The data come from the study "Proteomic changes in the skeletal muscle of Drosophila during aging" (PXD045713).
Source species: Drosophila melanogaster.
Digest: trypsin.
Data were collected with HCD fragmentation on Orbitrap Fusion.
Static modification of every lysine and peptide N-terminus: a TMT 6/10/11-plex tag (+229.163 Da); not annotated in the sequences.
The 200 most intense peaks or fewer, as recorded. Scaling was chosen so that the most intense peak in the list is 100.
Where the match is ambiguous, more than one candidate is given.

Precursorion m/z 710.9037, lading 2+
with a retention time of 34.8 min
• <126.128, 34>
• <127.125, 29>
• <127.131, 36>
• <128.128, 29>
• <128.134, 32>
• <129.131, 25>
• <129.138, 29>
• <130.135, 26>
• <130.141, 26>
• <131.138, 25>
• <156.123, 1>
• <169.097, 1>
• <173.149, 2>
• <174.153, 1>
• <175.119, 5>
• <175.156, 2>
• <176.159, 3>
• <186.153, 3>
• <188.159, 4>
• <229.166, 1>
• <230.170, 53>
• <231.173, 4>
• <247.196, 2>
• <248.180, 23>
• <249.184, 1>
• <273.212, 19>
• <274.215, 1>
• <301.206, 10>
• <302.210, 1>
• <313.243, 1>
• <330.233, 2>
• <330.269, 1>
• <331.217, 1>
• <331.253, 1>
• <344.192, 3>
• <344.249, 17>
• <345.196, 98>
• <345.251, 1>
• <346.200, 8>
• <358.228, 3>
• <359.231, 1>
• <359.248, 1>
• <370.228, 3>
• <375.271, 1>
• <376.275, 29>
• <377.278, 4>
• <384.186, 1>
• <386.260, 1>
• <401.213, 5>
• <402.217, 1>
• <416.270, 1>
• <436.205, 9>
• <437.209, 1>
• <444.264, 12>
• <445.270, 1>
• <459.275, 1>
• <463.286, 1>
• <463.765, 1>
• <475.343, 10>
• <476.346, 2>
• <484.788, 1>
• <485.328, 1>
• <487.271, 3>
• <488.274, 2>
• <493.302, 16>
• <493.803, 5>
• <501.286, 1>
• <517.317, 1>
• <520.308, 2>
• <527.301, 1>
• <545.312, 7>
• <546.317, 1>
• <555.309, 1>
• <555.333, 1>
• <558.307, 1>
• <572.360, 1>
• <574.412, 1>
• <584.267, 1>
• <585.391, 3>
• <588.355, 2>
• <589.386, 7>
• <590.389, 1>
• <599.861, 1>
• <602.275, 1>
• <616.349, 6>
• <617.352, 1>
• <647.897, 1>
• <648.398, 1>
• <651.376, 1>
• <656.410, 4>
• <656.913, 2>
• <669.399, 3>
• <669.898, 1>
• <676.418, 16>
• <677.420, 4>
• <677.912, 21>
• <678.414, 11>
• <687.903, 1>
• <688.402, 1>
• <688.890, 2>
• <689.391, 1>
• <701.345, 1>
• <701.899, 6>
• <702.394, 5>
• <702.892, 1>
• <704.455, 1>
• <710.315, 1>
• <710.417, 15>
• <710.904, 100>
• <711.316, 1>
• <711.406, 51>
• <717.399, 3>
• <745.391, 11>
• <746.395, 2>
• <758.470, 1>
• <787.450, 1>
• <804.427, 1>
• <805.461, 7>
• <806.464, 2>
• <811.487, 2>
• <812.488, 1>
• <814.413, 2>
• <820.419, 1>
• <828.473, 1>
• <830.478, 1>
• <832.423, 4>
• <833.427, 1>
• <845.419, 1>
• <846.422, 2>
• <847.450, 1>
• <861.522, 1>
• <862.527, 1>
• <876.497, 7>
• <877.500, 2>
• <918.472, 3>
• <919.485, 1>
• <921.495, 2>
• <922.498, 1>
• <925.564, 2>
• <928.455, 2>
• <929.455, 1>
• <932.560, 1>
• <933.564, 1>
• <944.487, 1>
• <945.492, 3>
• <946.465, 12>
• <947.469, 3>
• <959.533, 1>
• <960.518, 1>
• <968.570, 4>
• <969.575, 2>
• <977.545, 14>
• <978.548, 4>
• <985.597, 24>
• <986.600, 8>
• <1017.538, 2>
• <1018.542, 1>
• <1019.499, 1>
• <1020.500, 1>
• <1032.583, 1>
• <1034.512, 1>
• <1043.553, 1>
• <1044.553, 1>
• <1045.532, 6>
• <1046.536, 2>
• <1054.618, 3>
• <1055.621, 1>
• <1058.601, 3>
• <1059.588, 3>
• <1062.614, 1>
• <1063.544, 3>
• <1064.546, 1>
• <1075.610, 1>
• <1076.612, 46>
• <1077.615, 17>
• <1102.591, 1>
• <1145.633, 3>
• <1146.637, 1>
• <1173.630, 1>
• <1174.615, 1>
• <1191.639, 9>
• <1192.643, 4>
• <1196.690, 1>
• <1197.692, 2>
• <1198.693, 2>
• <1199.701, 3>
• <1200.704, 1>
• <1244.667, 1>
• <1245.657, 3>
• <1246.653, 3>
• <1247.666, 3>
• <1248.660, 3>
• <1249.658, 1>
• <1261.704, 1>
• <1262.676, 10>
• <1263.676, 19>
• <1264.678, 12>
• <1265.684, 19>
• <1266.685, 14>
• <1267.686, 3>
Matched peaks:
tag reporter: 126.128
tag reporter: 127.125
tag reporter: 127.131
tag reporter: 128.128
tag reporter: 128.134
tag reporter: 129.131
tag reporter: 129.138
tag reporter: 130.135
tag reporter: 130.141
tag reporter: 131.138
whole tag: 230.170
whole tag isotope: 231.173
b1: 345.196
b1 isotope: 346.200
y1-NH3: 359.248
y1: 376.275
y1 isotope: 377.278
a2: 416.270
b2: 444.264
b2 isotope: 445.270
y2: 475.343
y2 isotope: 476.346
a3: 517.317
b3-H2O: 527.301
b3: 545.312
b3 isotope: 546.317
y3-NH3: 572.360
a4: 588.355
y3: 589.386
y3 isotope: 590.389
b4: 616.349
b4 isotope: 617.352
y4: 676.418
y4 isotope: 677.420
p-H2O++: 701.899
p-H2O++ isotope: 702.394
p-H2O++ 2nd isotope: 702.892
p++: 710.904
p++ isotope: 711.406
a5: 717.399
b5: 745.391
b5 isotope: 746.395
y5-H2O: 787.450
a6: 804.427
y5: 805.461
y5 isotope: 806.464
b6-H2O: 814.413
b6: 832.423
b6 isotope: 833.427
y6: 876.497
y6 isotope: 877.500
a7: 918.472
b7-H2O: 928.455
b7-H2O isotope: 929.455
b7: 946.465
b7 isotope: 947.469
y7-H2O: 959.533
y7-NH3: 960.518
y7: 977.545
y7 isotope: 978.548
a8: 1017.538
a8 isotope: 1018.542
b8: 1045.532
b8 isotope: 1046.536
y8-H2O: 1058.601
y8-NH3: 1059.588
y8: 1076.612
y8 isotope: 1077.615
Shortlist:
  DVTAESNVK | high
Modified residues: only the fixed ones
Chemical formula: C55[13C]8H107N13[15N]2O21
Monoisotopic mass: 1419.7975 Da
Error: -3.3 ppm
Backbone bonds with an ion: 8 of 8
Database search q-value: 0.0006
Taxon: Drosophila melanogaster
Measured neutral mass: 1419.793 Da